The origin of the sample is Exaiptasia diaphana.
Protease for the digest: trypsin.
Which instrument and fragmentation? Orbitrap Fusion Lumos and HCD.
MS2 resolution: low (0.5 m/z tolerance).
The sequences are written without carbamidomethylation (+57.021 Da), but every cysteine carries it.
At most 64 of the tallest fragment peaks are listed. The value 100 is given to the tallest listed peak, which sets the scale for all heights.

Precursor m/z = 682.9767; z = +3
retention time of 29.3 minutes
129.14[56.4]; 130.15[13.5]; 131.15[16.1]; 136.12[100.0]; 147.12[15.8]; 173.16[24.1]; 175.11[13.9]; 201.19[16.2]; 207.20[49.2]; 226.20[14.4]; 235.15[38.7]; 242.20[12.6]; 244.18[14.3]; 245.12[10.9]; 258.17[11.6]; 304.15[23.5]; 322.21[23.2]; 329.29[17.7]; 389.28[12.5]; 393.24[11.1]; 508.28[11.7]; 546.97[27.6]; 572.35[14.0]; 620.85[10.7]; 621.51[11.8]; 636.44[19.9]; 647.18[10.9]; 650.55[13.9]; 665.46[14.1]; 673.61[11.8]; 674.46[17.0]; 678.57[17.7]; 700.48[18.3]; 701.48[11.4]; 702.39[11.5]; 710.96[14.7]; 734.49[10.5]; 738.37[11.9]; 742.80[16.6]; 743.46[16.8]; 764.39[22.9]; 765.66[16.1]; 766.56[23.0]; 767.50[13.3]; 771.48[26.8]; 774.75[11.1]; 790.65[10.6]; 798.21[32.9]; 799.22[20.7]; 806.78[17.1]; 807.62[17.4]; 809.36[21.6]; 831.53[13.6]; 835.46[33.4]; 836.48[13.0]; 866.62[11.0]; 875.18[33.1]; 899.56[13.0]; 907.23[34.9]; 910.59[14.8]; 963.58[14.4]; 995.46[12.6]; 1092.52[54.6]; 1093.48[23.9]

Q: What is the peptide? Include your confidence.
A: YASLQEDYNKAQQDM[+15.9949]AR (confidence 99%)

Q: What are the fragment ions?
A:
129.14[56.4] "none"; 130.15[13.5] "none"; 131.15[16.1] "none"; 136.12[100.0] "immonium Y"; 147.12[15.8] "none"; 173.16[24.1] "none"; 175.11[13.9] "y1+"; 201.19[16.2] "none"; 207.20[49.2] "a2+"; 226.20[14.4] "none"; 235.15[38.7] "b2+"; 242.20[12.6] "none"; 244.18[14.3] "none"; 245.12[10.9] "none"; 258.17[11.6] "none"; 304.15[23.5] "b3-H2O+"; 322.21[23.2] "b3+"; 329.29[17.7] "none"; 389.28[12.5] "none"; 393.24[11.1] "y3+"; 508.28[11.7] "y4+"; 546.97[27.6] "none"; 572.35[14.0] "none"; 620.85[10.7] "y10++"; 621.51[11.8] "none"; 636.44[19.9] "y5+"; 647.18[10.9] "none"; 650.55[13.9] "none"; 665.46[14.1] "none"; 673.61[11.8] "none"; 674.46[17.0] "none"; 678.57[17.7] "y11++"; 700.48[18.3] "none"; 701.48[11.4] "none"; 702.39[11.5] "none"; 710.96[14.7] "none"; 734.49[10.5] "none"; 738.37[11.9] "none"; 742.80[16.6] "y12++"; 743.46[16.8] "none"; 764.39[22.9] "y6+"; 765.66[16.1] "none"; 766.56[23.0] "none"; 767.50[13.3] "none"; 771.48[26.8] "none"; 774.75[11.1] "none"; 790.65[10.6] "none"; 798.21[32.9] "none"; 799.22[20.7] "none"; 806.78[17.1] "none"; 807.62[17.4] "none"; 809.36[21.6] "none"; 831.53[13.6] "none"; 835.46[33.4] "y7+"; 836.48[13.0] "y7+ 13C"; 866.62[11.0] "none"; 875.18[33.1] "none"; 899.56[13.0] "none"; 907.23[34.9] "y15++"; 910.59[14.8] "none"; 963.58[14.4] "y8+"; 995.46[12.6] "none"; 1092.52[54.6] "none"; 1093.48[23.9] "none"

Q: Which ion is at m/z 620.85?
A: Ion: y10++. m/z: 620.85. Corresponds to the last 10 residues (YNKAQQDMAR), charge 2+.

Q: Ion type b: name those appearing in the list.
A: b2 and b3.

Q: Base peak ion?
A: m/z: 136.12 | Ion: immonium Y | Description: the immonium ion of tyrosine

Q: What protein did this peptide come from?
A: Uncharacterized protein (A0A913WWE5), residues 1801 to 1817.